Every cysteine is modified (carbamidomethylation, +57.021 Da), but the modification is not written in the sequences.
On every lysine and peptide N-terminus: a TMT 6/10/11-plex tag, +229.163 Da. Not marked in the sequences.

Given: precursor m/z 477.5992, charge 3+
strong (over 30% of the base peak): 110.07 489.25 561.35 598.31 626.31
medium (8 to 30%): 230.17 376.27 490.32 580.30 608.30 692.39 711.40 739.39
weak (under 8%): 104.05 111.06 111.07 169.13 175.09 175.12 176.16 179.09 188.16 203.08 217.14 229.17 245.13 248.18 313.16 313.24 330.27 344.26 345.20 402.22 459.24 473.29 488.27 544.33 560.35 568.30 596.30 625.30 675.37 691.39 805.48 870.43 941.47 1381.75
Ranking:
  DGSHLMANK | 99%
Share of listed intensity explained: 91% | Cleavages seen: 8 of 8 | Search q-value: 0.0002 | Taxon: Nematostella vectensis | Neutral mass: 1429.776 Da
Identified fragments:
- 104.05: M immonium
- 110.07: H immonium
- 111.07: H immonium isotope
- 175.09: int(MA-CO)
- 203.08: int(MA)
- 217.14: int(LM-CO)
- 230.17: whole tag
- 245.13: int(LM)
- 345.20: b1
- 376.27: y1
- 402.22: b2
- 473.29: y2-NH3
- 489.25: b3
- 490.32: y2
- 544.33: y3-NH3
- 561.35: y3
- 598.31: a4
- 608.30: b4-H2O
- 626.31: b4
- 675.37: y4-NH3
- 692.39: y4
- 711.40: a5
- 739.39: b5
- 805.48: y5
- 870.43: b6
- 941.47: b7

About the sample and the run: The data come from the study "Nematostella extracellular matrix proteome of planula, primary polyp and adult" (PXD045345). The sample derives from Nematostella vectensis. The digest was prepared with trypsin. Data were collected on Q Exactive.